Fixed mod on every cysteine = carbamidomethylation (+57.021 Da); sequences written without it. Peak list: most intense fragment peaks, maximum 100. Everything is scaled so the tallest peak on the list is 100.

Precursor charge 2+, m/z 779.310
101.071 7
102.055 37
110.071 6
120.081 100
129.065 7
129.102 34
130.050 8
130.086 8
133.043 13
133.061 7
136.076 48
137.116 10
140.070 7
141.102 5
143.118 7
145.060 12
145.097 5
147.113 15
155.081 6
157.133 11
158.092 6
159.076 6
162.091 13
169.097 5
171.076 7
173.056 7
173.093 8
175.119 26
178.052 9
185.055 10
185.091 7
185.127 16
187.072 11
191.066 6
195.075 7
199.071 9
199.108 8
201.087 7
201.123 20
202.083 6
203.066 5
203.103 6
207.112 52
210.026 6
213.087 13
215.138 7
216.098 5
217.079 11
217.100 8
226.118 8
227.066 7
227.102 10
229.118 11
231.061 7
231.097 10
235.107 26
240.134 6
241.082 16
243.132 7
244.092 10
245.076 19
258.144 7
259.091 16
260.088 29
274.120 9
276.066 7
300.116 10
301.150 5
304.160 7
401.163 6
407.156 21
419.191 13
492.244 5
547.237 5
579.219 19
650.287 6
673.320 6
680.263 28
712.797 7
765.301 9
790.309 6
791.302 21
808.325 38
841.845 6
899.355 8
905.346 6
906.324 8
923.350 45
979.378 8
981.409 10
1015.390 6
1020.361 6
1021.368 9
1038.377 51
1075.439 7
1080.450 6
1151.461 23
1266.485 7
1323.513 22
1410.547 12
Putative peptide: FSGDLDDQTCRED
Confidence: 0.99
Alternatives: none
Elemental formula: C61H92N18O28S | Monoisotopic mass: 1556.6049 Da | Backbone bonds with an ion: 11 of 12 | From protein: Lupus La protein (SSB, P05455) | Observed mass: 1556.605 Da
Ions assigned: 419.191 is y3 +RED | 579.219 is y4 +C | 680.263 is y5 +T | 808.325 is y6 +Q | 923.350 is y7 +D | 1038.377 is y8 +D | 1151.461 is y9 +L | 1266.485 is y10 +D | 1323.513 is y11 +G | 1410.547 is y12 +S | 235.107 is b2 +FS | 407.156 is b4 +GD | 712.797 is b12++ | 245.076 is y2-H2O | 790.309 is y6-H2O | 791.302 is y6-NH3 | 905.346 is y7-H2O | 906.324 is y7-NH3 | 1020.361 is y8-H2O | 217.100 is b2-H2O | 274.120 is b3-H2O | 207.112 is a2 | 145.060 is int SG | 173.056 is int GD | 201.123 is int DL-CO | 203.066 is int DD-CO | 216.098 is int DQ-CO | 229.118 is int DL | 231.061 is int DD | 244.092 is int DQ | 260.088 is int SGD | 101.071 is immonium Q | 102.055 is immonium E | 120.081 is immonium F | 133.043 is immonium C(cam)

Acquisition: Material from Homo sapiens was analysed. Recorded for this sample: material: breast tumour tissue (FFPE) spiked with super-SILAC mix. Method used for fragmentation: HCD.